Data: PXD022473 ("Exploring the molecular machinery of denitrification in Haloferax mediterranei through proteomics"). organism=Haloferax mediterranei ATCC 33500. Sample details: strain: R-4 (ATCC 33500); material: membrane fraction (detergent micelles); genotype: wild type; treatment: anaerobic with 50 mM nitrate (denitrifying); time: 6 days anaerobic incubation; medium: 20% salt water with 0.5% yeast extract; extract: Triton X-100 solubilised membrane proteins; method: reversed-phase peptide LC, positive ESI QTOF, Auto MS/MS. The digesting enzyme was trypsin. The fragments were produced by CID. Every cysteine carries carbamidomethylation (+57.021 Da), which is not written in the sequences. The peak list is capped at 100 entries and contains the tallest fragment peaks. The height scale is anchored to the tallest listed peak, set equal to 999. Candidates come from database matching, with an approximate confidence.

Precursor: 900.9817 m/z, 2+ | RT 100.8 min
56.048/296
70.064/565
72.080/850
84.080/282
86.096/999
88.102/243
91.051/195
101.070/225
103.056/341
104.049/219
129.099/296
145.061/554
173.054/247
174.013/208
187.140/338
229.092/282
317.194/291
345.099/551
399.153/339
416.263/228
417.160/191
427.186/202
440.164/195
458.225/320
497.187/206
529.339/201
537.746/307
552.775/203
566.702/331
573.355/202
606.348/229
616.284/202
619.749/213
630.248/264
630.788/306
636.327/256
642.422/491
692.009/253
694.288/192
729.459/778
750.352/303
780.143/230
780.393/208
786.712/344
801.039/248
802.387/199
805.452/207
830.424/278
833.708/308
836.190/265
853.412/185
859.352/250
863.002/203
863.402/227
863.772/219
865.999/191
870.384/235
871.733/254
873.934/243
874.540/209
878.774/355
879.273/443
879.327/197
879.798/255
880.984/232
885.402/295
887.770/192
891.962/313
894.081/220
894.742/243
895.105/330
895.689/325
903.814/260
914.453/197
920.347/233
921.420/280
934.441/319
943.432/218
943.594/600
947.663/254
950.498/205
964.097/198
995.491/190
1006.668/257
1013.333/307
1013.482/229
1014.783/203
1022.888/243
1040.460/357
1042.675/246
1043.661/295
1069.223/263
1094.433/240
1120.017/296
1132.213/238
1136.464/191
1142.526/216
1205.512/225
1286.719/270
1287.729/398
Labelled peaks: 317.194 [y3 +AAR]; 416.263 [y4 +V]; 529.339 [y5 +L]; 642.422 [y6 +L]; 729.459 [y7 +S]; 943.594 [y9 +TI]; 1042.675 [y10 +V]; 1286.719 [y12 +DE]; 173.054 [b2 +GD]; 345.099 [b4 +GD]; 630.248 [b7 +GLD]; 145.061 [a2]; 891.962 [precursor-H2O++]; 72.080 [immonium V]; 86.096 [immonium L/I]; 1287.729 [y12 isotope]
Proposed peptide: GDGDGLDEVTISLLVAAR (90%)
PTMs: none
Monoisotopic mass: 1799.9265 Da
Bonds covered: 11 of 17
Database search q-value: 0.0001
Source protein: Transcriptional regulator (HFX_2853, I3R8G3)
Measured neutral mass: 1799.949 Da
Residues the ladder does not order: G1-D2, G3-D4, G5-L6, T10-I11, A16-R18